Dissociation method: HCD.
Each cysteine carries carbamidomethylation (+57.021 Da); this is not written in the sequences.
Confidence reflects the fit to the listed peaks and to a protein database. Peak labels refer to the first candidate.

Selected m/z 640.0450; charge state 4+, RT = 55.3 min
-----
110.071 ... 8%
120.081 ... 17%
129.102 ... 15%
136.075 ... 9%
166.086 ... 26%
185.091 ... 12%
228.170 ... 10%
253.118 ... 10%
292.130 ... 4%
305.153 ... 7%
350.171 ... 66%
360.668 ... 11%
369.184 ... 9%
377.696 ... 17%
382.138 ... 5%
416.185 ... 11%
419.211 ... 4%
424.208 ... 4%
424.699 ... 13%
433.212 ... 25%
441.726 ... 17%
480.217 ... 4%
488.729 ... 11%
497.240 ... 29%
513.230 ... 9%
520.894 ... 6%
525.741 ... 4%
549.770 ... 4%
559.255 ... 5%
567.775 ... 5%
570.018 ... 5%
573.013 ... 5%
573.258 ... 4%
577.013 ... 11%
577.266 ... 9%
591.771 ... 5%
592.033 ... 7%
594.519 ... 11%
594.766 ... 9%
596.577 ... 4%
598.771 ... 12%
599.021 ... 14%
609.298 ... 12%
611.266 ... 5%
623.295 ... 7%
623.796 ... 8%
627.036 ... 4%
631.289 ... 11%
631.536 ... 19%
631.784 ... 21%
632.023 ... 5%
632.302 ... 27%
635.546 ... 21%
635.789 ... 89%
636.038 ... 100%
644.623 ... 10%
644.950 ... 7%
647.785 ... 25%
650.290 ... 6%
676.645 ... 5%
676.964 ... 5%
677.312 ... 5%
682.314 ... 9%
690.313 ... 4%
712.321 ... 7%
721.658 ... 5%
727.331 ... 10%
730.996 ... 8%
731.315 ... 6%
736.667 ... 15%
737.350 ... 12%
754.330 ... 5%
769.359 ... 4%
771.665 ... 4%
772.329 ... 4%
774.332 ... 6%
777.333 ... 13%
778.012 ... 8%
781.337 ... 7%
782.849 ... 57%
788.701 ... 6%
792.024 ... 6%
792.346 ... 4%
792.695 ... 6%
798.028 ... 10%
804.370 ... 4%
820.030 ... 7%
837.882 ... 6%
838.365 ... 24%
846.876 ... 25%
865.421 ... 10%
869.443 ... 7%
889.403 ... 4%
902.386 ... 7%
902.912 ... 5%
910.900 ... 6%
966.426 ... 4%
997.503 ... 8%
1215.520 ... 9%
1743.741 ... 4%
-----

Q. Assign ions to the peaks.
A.
  110.071 imm(H)
  120.081 imm(F)
  136.075 imm(Y)
  166.086 y1
  185.091 int(PS)
  228.170 b2
  253.118 y2
  305.153 b5 2+
  350.171 y3
  360.668 b6-NH3 2+
  369.184 b6 2+
  382.138 int(HED)
  424.208 b7-H2O 2+
  424.699 b7-NH3 2+
  433.212 b7 2+
  488.729 b8-NH3 2+
  497.240 b8 2+
  513.230 y4
  520.894 b13 3+
  567.775 y9 2+
  609.298 b5
  623.295 y10-H2O 2+
  623.796 y10-NH3 2+
  632.302 y10 2+
  635.546 prec-H2O 4+
  635.789 prec-NH3 4+
  636.038 prec-NH3 4+ isotope
  644.623 b16 3+
  647.785 b11 2+
  650.290 y16 3+
  682.314 b17 3+
  736.667 b18 3+
  737.350 b6
  754.330 y12 2+
  772.329 b13-NH3 2+
  774.332 y13-NH3 2+
  777.333 y19 3+
  782.849 y13 2+
  798.028 b20 3+
  820.030 y20 3+
  837.882 y14-H2O 2+
  838.365 y14-NH3 2+
  846.876 y14 2+
  865.421 b7
  869.443 y7
  902.386 b15 2+
  910.900 y15 2+
  966.426 b16 2+
  997.503 y8

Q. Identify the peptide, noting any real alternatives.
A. VKHEDQQQGEDEHQDKIYPSF, probability 0.99

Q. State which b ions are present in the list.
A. b2, b5, b6, b7, b8, b11, b13, b15, b16, b17, b18 and b20.

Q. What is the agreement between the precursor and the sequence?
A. That is an error of -0.3 ppm, since the calculated m/z is 640.0452.